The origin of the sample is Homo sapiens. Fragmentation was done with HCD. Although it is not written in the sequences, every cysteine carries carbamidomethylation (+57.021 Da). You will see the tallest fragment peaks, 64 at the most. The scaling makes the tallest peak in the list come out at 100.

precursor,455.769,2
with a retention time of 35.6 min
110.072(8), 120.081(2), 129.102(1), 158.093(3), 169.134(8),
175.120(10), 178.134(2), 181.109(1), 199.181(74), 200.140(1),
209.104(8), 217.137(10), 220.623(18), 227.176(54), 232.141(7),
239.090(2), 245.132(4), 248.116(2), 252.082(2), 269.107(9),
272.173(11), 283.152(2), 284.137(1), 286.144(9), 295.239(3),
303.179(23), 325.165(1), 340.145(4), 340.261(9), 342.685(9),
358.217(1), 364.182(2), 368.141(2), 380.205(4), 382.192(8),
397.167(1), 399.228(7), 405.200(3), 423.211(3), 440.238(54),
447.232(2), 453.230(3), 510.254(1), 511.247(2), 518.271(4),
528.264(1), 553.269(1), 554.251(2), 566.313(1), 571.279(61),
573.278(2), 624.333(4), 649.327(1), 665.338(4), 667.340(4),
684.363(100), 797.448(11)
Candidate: ILLMHAGR
Chance of being right: 99%
Other possibilities: none close
PTMs: none | Matched intensity: 87% | Source protein: Contactin-5 (CNTN5, O94779) | Residues: 640-647 | Taxon: Homo sapiens
Fragment matches:
110.072	imm(H)
158.093	y1-NH3
175.120	y1
181.109	HA-CO internal
199.181	a2
209.104	HA internal
217.137	LM-CO internal
220.623	y4++
227.176	b2
232.141	y2
245.132	LM internal
269.107	MH internal
286.144	y5++
303.179	y3
340.145	MHA internal
340.261	b3
342.685	y6++
358.217	LLM internal
382.192	LMH internal
397.167	MHAG internal
399.228	y7++
423.211	y4-NH3
440.238	y4
453.230	LMHA internal
554.251	y5-NH3
571.279	y5
667.340	y6-NH3
684.363	y6
797.448	y7